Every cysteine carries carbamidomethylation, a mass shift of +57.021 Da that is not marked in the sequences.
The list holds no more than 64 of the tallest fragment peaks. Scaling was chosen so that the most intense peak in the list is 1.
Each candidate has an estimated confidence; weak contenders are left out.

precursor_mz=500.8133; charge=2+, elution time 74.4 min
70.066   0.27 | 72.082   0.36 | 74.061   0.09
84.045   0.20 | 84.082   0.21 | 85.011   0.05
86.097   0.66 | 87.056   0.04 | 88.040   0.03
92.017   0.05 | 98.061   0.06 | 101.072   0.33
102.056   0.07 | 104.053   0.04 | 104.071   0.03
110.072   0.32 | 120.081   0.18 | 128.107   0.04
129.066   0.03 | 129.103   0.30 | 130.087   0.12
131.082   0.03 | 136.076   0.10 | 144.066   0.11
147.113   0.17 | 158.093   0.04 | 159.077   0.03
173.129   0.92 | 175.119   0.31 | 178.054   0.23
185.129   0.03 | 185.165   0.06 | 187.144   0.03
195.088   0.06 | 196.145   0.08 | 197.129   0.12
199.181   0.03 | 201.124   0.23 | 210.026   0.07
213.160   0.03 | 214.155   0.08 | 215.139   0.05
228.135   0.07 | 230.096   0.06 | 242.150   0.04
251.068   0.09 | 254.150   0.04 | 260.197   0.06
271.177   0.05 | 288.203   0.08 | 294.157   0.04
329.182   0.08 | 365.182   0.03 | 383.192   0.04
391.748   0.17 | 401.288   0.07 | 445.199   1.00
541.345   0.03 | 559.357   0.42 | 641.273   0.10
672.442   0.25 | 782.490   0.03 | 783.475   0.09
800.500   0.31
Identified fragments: 175.119 y1 +R | 288.203 y2 +L | 401.288 y3 +L | 559.357 y5 +GT | 672.442 y6 +I | 800.500 y7 +Q | 201.124 b2 +TV | 329.182 b3 +Q | 158.093 y1-NH3 | 271.177 y2-NH3 | 541.345 y5-H2O | 782.490 y7-H2O | 783.475 y7-NH3 | 391.748 y7-H2O++ | 74.061 a1 | 173.129 a2 | 131.082 internal-GT-CO | 159.077 internal-GT | 187.144 internal-TL-CO | 197.129 internal-TL-H2O | 214.155 internal-QI-CO | 215.139 internal-TL | 228.135 internal-VQ | 242.150 internal-QI | 72.082 V immonium | 84.045 Q-NH3 immonium | 86.097 L/I immonium | 101.072 Q immonium
Sequences that fit:
* TVQIGTLLR, high
Molecular formula: C44H81N13O13
Precursor mass error: +4.4 ppm
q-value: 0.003
Precursor neutral mass: 999.612 Da

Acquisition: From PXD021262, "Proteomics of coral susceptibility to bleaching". The sample: organism: Montipora capitata; material: coral tissue and skeletal matrix. Digest: trypsin. Instrument = Q Exactive; fragmentation = HCD.